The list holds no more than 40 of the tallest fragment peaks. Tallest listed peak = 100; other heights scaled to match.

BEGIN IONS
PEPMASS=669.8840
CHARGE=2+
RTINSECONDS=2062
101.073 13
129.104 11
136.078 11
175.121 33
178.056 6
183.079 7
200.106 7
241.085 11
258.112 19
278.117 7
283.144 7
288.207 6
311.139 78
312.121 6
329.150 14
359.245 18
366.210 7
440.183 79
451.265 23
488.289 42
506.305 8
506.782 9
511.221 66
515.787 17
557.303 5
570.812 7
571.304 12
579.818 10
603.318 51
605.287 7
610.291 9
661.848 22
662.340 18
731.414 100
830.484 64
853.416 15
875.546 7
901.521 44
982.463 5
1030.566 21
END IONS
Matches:
* YNSVLQKPYVK [0.90]
Modifications: none | Molecular formula: C63H99N15O17 | Theoretical neutral mass: 1337.7343 Da | Precursor mass error: +14.3 ppm | Backbone bonds with an ion: 3 of 10 | Precursor neutral mass: 1337.753 Da | Stretches of unproven order: Y1-N2, S3-V4, L5-K7, P8-K11
Peak identities: {"136.08": "Y immonium", "278.12": "b2", "488.29": "y4-18", "506.31": "y4", "875.55": "y7"}

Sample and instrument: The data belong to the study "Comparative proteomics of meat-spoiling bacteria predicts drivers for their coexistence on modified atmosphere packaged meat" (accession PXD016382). Conditions of this sample: material: bacterial cells; medium: meat simulation medium; time: exponential growth phase. Proteolysis: trypsin. Spectra were recorded on Q Exactive HF-X using HCD fragmentation.